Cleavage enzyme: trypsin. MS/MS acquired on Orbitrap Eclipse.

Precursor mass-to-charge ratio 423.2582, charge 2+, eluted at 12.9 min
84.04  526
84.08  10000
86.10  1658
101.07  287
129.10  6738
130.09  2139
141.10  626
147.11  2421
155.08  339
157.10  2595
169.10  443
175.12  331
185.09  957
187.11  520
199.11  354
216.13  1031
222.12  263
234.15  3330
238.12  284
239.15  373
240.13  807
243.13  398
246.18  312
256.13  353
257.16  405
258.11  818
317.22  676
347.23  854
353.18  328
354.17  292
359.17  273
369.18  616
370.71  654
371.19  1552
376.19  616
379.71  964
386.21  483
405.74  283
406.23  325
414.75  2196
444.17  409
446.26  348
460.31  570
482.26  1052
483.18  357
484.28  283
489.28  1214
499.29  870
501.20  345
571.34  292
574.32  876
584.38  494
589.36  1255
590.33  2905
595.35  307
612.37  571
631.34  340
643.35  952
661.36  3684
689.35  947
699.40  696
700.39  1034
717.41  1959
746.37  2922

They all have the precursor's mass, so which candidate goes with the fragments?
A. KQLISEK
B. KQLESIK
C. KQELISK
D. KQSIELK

The peptide is KQELISK (C). How many b and y ions does each candidate match? 5 for A, 7 for B, 11 for C and 5 for D.

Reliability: 0.99
Fragment assignments: 84.08 [Imm-K-17], 129.10 [y1-18], 234.15 [y2], 147.11 [y1], 414.75 [parent-17^2+], 130.09 [y1-17], 717.41 [y6], 86.10 [Imm-L/I], 371.19 [int. QEL], 589.36 [y5], 482.26 [b4-17], 700.39 [y6-17], 216.13 [y2-18], 499.29 [b4], 347.23 [y3], 240.13 [b2-17], 699.40 [b6], 369.18 [b3-17], 612.37 [b5], 460.31 [y4], 84.04 [Imm-E-18], 584.38 [a5], 386.21 [b3], 257.16 [b2], 239.15 [b2-18], 353.18 [int. QEL-18], 595.35 [b5-17], 101.07 [Imm-Q], 484.28 [int. QELI]